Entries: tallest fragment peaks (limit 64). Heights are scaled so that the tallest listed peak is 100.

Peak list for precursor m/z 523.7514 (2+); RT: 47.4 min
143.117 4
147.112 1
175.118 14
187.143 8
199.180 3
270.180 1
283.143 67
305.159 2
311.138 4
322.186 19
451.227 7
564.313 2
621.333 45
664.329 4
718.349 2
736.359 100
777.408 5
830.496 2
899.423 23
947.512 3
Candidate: FYDGIEFR
Confidence: confident
PTMs: none | Elemental formula: C50H67N11O14 | Calculated monoisotopic mass: 1045.4869 Da | Precursor error: +1.3 ppm | Share of listed intensity explained: 90% | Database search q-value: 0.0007
Explained peaks: 736.359 (y6); 283.143 (a2); 621.333 (y5); 899.423 (y7); 322.186 (y2); 175.118 (y1); 451.227 (y3); 311.138 (b2); 305.159 (y2-NH3); 718.349 (y6-H2O); 564.313 (y4)

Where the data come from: The sample: organism: Homo sapiens; material: dental calculus (ancient). Peptides were generated by digestion with trypsin. Tandem mass spectra were obtained on Q Exactive HF.